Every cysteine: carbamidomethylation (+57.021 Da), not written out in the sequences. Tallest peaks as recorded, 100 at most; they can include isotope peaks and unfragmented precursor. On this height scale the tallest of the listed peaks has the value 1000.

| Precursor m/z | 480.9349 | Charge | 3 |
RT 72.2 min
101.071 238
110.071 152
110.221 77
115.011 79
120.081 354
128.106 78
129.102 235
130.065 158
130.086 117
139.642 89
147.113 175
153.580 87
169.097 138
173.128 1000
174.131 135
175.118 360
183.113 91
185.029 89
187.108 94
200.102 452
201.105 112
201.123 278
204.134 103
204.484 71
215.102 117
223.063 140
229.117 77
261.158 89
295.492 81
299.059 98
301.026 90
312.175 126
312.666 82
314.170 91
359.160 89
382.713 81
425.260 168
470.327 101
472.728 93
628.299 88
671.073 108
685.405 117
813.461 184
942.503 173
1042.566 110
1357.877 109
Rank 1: TVAQVEQFLLHR [secure]
PTMs: none
Elemental formula: C65H105N19O18
Theoretical neutral mass: 1439.7885 Da
Precursor error: -3.9 ppm
Share of listed intensity explained: 57%
Cleavages seen: 7 of 11
Measured neutral mass: 1439.783 Da
Residues the ladder does not order: T1-V2, A3-V5, F8-L9
Peak annotations:
y1: 175.118
y2: 312.175
y3: 425.260
y5: 685.405
y6: 813.461
y7: 942.503
b2: 201.123
y4-NH3++: 261.158
b2-H2O: 183.113
a2: 173.128
int AQ: 200.102
int VE: 229.117
Imm-Q: 101.071
Imm-H: 110.071
Imm-F: 120.081
a2 isotope: 174.131
int AQ isotope: 201.105

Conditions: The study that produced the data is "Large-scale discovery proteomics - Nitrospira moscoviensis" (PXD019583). Material from Nitrospira moscoviensis was analysed. Sample details: run type: fraction series; strain: M-1; genome: NZ_CP011801.1; material: cells; medium: NOB mineral salts medium with nitrite; setting: membrane bioreactor, steady state; extract: soluble protein fraction, high pH reversed-phase fractionated; fraction: high pH fraction 8. The peptides come from proteins digested with trypsin. Acquisition instrument: Q Exactive.